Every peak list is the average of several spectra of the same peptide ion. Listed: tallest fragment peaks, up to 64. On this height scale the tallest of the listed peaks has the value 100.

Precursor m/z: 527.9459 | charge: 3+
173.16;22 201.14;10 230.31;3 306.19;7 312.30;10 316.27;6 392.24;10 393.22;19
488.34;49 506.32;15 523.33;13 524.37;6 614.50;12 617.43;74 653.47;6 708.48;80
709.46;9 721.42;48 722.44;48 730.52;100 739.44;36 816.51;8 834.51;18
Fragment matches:
- 730.52: y6
- 617.43: y5
- 488.34: y4
- 721.42: b7-H2O
- 739.44: b7
- 393.22: b4-NH3
- 834.51: b8-H2O
- 506.32: b5-NH3
- 523.33: b5
- 392.24: b4-H2O
- 306.19: b3-NH3
Ranking:
1. QHGSIESILENLNK 90%
Modified residues: none | Monoisotopic mass: 1580.8158 Da | Explained intensity: 64% | Cleavages seen: 5 of 13 | Protein: Flap endonuclease 1 (FEN1, B4FHY0) | Location: 253-266 | Taxon: Zea mays | Order not fixed by the main ion series: Q1-I5, E6-S7, N11-K14

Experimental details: The specimen is from Zea mays. MS2 fragmentation method: HCD. The fragment scans are low resolution (about ±0.5 m/z).